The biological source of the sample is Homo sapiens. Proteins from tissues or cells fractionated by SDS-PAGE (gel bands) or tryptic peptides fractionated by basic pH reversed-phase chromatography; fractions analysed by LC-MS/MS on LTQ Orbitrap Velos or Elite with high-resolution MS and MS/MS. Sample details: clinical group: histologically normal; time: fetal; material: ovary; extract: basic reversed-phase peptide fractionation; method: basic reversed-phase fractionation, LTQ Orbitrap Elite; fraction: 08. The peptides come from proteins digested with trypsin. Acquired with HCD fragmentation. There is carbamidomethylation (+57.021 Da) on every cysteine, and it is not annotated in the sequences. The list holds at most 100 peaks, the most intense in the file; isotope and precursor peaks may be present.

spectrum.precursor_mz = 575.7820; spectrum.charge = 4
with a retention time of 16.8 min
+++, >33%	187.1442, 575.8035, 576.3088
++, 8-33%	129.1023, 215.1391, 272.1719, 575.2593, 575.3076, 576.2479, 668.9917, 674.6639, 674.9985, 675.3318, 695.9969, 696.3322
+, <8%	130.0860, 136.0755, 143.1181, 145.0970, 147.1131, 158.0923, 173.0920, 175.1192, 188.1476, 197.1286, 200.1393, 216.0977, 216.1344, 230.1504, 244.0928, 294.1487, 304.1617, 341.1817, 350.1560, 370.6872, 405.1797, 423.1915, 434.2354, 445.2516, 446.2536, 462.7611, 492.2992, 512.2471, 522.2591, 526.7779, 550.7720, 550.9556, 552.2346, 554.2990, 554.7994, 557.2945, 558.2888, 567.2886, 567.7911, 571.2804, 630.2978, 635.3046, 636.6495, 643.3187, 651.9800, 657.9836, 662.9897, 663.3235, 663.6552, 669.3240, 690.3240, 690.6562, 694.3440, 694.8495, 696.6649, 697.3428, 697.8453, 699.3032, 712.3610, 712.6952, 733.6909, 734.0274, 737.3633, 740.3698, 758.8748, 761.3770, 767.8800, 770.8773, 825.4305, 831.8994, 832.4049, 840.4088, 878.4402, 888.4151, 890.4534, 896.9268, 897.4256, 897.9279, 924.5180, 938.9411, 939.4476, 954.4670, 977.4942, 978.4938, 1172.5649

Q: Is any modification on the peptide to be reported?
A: Yes - oxidation on M17.

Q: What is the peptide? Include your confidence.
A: TLNEEKRKEEESKFEEM(ox)K
Confidence: 0.99

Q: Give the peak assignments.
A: y1 = 147.1131, y2 = 294.1487, y3 = 423.1915, y4 = 552.2346, y5 = 699.3032, y5(2+) = 350.1560, y15(3+) = 657.9836, y16(3+) = 695.9969, y17(3+) = 733.6909, b2 = 215.1391, b12(2+) = 737.3633, y1-18 = 129.1023, y1-17 = 130.0860, y2-64 = 230.1504, y3-18 = 405.1797, y5-64 = 635.3046, b2-18 = 197.1286, a2 = 187.1442, precursor-18(4+) = 571.2804, a2 M+1 = 188.1476, y16(3+) M+1 = 696.3322, y16(3+) M+2 = 696.6649, y17(3+) M+1 = 734.0274

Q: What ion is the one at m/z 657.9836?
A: m/z 657.9836, ion y15(3+), the last 15 residues (EEKRKEEESKFEEMK), charge 3+.

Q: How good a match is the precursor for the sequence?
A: That is an error of -0.6 ppm, since the calculated m/z is 575.7823.